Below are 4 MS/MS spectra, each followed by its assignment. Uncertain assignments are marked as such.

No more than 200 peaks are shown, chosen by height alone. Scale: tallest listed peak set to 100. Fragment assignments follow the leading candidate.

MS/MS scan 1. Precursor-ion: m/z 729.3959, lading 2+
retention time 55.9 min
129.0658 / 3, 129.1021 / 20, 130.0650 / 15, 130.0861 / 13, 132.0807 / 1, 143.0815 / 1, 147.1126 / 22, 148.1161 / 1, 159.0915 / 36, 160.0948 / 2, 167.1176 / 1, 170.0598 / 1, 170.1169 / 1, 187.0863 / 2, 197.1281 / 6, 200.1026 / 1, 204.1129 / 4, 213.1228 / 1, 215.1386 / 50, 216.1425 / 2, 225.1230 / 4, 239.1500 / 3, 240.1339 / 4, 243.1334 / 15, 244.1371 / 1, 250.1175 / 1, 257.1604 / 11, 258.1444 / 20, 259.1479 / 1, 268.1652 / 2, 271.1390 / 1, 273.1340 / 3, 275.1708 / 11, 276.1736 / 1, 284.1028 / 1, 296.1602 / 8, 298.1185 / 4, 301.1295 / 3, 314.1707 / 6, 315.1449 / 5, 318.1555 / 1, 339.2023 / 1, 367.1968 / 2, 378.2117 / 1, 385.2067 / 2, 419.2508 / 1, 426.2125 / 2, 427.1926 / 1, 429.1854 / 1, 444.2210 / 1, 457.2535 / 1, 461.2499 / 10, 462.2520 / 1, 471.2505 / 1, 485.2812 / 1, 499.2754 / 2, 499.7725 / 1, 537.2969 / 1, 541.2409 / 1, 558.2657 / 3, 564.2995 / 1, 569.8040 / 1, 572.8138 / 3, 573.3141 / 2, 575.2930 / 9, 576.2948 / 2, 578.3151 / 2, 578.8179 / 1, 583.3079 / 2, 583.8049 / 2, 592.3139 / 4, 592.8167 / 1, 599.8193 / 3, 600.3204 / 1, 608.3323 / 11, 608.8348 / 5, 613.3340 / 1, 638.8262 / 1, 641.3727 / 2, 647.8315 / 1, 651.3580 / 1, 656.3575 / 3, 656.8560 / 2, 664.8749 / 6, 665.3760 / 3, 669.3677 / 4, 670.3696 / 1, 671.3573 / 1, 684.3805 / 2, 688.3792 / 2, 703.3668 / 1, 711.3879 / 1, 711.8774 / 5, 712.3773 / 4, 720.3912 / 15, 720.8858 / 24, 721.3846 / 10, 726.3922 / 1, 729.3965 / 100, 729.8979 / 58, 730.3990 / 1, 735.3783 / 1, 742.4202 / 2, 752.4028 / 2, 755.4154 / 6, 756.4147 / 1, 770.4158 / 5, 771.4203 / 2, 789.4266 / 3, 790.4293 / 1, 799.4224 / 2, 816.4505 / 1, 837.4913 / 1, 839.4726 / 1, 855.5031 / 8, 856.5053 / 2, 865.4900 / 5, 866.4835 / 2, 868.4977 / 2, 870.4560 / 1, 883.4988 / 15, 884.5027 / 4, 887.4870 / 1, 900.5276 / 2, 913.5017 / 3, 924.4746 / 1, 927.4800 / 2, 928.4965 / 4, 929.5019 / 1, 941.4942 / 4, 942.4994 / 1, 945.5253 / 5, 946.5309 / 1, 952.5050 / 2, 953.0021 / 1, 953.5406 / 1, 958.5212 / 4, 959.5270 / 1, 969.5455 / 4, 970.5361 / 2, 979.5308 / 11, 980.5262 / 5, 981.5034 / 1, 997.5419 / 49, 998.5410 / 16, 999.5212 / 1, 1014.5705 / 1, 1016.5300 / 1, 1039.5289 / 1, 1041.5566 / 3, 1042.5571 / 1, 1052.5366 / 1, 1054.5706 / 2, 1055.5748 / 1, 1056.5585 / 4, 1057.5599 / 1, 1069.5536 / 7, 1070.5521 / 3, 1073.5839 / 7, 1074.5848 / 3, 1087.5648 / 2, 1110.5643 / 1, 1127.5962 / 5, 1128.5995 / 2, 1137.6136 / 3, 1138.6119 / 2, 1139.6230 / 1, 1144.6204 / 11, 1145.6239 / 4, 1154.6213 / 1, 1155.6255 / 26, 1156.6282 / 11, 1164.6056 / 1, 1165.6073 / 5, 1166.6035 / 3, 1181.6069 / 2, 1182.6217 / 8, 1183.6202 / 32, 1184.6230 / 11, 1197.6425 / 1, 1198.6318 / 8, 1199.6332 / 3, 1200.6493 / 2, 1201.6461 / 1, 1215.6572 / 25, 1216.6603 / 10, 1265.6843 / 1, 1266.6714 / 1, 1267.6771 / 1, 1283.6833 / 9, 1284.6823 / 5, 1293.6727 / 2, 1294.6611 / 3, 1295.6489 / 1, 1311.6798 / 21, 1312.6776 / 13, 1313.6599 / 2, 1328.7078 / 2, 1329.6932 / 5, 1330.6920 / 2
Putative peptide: unassigned

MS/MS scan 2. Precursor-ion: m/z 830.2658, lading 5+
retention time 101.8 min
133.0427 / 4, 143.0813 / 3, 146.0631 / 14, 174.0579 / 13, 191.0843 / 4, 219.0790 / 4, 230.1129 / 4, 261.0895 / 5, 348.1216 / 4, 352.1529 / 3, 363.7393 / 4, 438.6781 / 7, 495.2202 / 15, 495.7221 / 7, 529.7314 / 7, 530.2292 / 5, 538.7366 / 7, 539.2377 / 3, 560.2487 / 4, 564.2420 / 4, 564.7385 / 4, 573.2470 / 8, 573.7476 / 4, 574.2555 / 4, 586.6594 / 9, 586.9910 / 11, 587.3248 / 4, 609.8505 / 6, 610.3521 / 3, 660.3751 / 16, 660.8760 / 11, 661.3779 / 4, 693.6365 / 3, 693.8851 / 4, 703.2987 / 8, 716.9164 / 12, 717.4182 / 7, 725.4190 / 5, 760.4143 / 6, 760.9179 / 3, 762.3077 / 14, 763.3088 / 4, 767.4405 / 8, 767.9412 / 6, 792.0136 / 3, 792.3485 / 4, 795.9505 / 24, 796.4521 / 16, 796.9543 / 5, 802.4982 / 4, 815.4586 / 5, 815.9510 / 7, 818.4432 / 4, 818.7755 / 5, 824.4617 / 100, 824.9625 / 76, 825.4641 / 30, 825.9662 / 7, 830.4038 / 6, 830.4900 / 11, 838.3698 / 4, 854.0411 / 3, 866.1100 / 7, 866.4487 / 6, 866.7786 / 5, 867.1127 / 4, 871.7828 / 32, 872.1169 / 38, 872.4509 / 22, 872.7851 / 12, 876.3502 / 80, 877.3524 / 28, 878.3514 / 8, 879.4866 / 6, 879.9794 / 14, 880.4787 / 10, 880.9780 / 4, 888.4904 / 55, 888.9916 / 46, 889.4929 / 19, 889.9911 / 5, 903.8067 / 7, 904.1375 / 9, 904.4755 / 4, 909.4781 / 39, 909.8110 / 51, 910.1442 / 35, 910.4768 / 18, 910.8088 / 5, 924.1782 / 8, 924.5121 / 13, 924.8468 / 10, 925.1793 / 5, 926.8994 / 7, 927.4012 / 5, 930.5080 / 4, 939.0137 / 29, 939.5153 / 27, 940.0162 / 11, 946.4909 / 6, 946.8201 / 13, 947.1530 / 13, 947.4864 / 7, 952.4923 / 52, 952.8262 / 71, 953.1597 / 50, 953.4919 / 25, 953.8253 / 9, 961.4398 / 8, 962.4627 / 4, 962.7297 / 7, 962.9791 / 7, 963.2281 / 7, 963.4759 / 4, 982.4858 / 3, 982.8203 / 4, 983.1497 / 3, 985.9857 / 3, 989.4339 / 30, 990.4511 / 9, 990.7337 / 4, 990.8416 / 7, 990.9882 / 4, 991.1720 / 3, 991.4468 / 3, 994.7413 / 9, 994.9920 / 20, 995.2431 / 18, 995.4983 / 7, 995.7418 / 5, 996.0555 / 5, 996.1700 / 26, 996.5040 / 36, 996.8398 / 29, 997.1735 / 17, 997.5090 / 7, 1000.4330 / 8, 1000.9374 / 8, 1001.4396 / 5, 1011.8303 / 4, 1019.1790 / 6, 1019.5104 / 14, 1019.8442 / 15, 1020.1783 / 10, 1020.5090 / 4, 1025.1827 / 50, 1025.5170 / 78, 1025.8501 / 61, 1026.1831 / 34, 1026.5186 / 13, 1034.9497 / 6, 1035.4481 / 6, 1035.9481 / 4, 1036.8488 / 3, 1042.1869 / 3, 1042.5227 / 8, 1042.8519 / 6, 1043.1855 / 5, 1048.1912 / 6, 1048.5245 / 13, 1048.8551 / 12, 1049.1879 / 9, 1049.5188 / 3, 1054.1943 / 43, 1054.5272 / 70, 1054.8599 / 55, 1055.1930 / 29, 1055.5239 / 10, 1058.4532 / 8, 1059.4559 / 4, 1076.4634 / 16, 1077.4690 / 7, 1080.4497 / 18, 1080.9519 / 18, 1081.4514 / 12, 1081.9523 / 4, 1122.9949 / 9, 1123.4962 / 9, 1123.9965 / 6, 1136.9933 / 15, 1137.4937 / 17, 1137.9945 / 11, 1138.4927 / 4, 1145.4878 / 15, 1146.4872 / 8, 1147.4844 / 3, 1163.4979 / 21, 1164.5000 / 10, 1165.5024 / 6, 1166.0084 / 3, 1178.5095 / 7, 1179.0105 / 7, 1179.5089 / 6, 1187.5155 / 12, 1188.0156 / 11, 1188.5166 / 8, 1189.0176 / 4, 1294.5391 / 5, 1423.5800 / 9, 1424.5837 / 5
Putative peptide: none found

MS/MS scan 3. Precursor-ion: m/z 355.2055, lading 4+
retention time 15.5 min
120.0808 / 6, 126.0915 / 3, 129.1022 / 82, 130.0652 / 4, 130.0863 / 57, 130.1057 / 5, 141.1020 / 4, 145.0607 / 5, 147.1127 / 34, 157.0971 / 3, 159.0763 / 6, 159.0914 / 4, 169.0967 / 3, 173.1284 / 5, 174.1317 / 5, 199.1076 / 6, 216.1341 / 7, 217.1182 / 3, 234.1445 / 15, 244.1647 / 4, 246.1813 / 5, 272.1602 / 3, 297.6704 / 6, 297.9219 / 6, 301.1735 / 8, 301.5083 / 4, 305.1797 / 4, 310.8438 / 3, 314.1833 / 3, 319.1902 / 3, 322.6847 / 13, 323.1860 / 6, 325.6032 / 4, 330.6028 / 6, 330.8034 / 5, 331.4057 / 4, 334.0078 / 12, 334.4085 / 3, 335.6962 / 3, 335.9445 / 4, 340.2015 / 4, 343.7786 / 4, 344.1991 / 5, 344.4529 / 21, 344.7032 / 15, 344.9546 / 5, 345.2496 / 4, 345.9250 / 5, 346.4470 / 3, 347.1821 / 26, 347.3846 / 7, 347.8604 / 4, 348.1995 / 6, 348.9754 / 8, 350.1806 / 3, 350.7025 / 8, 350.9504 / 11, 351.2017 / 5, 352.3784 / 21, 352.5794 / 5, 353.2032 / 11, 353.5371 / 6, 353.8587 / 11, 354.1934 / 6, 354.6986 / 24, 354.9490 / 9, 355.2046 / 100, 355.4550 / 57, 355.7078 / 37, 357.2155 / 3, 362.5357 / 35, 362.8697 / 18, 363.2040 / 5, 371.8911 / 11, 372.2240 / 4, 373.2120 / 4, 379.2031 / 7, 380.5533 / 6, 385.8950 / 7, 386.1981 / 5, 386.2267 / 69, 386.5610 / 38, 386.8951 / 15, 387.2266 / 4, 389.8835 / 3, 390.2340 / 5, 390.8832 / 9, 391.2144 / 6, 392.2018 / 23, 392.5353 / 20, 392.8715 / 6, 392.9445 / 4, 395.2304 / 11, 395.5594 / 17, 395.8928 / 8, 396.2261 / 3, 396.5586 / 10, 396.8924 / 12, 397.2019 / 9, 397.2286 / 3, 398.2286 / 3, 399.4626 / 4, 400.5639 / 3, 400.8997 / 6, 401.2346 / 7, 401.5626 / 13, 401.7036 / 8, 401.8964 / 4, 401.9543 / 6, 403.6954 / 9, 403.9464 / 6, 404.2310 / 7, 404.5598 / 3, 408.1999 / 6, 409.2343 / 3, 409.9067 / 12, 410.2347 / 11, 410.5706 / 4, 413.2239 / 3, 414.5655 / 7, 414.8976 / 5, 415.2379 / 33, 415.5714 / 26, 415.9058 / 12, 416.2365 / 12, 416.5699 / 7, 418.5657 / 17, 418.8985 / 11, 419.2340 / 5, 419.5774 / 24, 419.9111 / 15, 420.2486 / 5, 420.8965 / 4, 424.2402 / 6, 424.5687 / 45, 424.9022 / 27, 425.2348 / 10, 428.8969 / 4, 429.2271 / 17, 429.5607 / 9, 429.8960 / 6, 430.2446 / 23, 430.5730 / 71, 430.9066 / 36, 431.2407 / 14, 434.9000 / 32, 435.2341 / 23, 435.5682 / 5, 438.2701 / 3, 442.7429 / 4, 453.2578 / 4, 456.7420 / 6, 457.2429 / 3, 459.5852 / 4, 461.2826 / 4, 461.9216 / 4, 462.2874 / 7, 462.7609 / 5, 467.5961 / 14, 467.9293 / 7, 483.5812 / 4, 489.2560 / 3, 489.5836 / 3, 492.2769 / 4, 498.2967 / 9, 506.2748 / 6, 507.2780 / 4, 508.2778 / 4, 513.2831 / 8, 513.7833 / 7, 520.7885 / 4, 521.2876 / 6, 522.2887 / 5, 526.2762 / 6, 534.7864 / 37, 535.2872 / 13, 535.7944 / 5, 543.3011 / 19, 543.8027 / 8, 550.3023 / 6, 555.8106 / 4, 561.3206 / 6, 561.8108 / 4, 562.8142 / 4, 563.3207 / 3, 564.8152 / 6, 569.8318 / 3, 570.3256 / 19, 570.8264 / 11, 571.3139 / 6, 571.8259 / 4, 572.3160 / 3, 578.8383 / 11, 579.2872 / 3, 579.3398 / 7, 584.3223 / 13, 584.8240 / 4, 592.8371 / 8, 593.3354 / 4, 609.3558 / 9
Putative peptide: unidentified

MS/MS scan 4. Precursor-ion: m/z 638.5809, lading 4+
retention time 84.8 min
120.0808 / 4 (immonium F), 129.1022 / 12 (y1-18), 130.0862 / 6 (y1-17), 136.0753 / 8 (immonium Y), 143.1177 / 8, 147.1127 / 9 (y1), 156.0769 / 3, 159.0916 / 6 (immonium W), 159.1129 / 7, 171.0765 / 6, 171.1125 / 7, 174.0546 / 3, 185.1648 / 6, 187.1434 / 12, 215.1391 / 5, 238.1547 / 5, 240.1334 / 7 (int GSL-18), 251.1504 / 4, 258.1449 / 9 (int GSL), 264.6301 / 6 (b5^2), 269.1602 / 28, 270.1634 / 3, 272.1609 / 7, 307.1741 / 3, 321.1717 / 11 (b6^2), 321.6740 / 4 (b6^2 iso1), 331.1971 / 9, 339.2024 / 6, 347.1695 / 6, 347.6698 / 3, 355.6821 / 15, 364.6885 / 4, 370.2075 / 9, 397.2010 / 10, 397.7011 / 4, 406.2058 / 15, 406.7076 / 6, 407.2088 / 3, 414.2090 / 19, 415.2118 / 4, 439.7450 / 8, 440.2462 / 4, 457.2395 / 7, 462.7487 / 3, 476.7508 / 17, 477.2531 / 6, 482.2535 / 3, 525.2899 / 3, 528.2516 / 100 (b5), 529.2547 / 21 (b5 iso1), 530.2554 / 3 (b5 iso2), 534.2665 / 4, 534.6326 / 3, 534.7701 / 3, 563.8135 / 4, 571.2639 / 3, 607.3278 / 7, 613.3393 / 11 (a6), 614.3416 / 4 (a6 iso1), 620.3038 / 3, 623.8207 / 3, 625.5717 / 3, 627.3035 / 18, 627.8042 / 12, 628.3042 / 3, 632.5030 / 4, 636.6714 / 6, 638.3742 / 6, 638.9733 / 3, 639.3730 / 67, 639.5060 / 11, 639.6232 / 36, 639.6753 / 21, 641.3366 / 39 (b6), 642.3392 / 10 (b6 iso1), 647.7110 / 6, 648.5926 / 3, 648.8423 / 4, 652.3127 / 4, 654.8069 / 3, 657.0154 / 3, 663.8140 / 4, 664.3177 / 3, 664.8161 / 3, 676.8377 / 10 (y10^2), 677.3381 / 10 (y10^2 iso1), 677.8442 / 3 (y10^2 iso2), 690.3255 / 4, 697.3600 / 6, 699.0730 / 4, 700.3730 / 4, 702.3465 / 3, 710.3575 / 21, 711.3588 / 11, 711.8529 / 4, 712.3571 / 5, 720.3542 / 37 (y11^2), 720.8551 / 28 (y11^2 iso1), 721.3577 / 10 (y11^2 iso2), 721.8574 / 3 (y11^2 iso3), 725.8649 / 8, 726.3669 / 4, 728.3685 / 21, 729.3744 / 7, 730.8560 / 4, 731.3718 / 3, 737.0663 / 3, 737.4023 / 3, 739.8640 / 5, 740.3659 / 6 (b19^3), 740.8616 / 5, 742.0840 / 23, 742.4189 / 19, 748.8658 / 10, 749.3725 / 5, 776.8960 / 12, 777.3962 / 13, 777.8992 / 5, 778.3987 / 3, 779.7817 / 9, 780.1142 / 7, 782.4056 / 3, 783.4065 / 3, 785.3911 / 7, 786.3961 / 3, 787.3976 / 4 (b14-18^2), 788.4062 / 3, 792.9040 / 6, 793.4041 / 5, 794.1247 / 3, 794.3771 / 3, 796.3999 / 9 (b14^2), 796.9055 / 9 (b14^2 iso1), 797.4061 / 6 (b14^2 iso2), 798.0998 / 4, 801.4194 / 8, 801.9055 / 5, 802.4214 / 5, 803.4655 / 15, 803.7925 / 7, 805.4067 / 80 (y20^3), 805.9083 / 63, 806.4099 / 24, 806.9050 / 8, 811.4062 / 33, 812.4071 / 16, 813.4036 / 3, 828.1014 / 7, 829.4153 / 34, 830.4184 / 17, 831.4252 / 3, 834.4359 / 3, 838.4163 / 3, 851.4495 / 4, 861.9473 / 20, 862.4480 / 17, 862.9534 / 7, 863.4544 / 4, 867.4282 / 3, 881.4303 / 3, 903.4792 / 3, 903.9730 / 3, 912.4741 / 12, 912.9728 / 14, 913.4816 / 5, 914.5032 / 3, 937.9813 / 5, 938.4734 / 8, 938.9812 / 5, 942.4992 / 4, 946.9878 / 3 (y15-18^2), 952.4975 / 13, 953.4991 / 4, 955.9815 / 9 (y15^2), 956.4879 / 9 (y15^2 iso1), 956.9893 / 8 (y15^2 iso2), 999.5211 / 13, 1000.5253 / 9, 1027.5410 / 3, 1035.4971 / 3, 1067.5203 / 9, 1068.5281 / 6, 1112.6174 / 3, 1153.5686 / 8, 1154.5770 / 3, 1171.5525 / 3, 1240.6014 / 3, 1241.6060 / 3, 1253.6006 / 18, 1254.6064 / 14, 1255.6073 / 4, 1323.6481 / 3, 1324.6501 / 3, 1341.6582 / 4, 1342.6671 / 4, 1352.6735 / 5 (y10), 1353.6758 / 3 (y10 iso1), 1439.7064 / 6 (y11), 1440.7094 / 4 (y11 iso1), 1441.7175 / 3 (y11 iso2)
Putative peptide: HVFGSLLSRDSTYKLM(+15.99)MHVWK (prob. 0.40) or HVFGSLLSRDSTYKLMM(+15.99)HVWK (prob. 0.30)

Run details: The sample was prepared from Trichoplusia ni. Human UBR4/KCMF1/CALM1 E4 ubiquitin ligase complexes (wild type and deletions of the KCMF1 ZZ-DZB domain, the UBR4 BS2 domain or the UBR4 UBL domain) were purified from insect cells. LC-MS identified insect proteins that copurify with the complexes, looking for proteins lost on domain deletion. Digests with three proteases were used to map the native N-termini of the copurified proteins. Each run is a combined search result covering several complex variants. Experimental condition: strain: High Five cells; material: purified recombinant human UBR4/KCMF1/CALM1 complex with copurified insect proteins; extract: HisTrap affinity and size-exclusion purification. Digested with trypsin. The measurements used Orbitrap Exploris 480 as the mass spectrometer and HCD for fragmentation.